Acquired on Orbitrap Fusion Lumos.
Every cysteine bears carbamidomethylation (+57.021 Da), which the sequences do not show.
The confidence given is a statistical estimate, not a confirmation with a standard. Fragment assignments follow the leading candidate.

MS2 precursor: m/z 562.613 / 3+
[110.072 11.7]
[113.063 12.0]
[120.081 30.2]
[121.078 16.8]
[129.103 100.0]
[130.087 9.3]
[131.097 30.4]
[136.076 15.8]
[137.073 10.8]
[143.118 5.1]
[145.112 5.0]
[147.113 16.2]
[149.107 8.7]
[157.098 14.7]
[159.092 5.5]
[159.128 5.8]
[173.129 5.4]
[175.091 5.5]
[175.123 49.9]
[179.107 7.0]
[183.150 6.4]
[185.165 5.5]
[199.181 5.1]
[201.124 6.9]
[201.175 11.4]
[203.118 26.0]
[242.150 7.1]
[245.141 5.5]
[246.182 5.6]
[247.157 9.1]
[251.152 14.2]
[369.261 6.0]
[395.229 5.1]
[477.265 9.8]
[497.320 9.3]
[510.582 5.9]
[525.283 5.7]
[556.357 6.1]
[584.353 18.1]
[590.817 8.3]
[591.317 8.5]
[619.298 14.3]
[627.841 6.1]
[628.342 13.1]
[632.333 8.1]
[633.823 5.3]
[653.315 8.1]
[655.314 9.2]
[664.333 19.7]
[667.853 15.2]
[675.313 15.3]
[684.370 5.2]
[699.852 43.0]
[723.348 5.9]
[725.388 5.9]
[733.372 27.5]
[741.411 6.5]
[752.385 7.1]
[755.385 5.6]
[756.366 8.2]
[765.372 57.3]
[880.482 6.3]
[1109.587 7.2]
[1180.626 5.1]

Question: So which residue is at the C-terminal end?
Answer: Lysine, symbol K.

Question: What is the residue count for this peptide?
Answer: 15 residues long.

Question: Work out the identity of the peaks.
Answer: 147.113 -> y1 +K, 395.229 -> y3 +FT, 653.315 -> y5 +EE, 752.385 -> y6 +V, 880.482 -> y7 +K, 1109.587 -> y9 +TQ, 1180.626 -> y10 +A, 590.817 -> y10^2+, 664.333 -> y11^2+ +M[Oxidation], 699.852 -> y12^2+ +A, 765.372 -> y13^2+ +M, 510.582 -> y13^3+, 157.098 -> b2 +GV, 130.087 -> y1-17, 632.333 -> y11-64^2+, 667.853 -> y12-64^2+, 733.372 -> y13-64^2+, 756.366 -> y13-18^2+, 129.103 -> a2, 120.081 -> F immonium, 591.317 -> y10^2+ iso1

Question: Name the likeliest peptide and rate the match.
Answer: GVMAM[Oxidation]ATQKVEEFTK
Probability: 0.98
Also possible: nothing close